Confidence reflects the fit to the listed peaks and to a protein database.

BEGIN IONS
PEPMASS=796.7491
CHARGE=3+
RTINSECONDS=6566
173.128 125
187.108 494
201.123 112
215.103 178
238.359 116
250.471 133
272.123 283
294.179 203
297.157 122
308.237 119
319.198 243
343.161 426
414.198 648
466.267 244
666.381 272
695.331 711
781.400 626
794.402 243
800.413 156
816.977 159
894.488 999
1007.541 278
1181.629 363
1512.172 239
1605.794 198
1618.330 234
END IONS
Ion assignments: 894.488 is y8, 414.198 is b5, 781.400 is y7, 187.108 is a2, 343.161 is b4, 1181.629 is y11, 272.123 is b3, 666.381 is y6, 466.267 is y4, 794.402 is b9, 319.198 is y3, 294.179 is internal-PPV, 215.103 is b2, 297.157 is internal-GAAP, 201.123 is y2-NH3
Leading candidate: DVGAAPPVSQADVSSILDTVFTAK
Confidence: fairly confident, 90%
Calculated mass: 2387.2220 Da; Explained intensity: 69%; Cleavages seen: 11 of 23; From protein: ABC transporter domain-containing protein (SMACR_09589, A0A8S8ZD37); Species: Sordaria macrospora

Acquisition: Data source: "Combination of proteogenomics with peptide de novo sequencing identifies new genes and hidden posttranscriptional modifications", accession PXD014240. The origin of the sample is Sordaria macrospora. Recorded for this sample: strain: R19027 (wild type); genotype: wild type; genome: PRJNA391581; material: mycelium; time: 7 days; medium: BMM liquid medium; method: trypsin digestion, pH 8. The protein sample was treated with trypsin for digestion.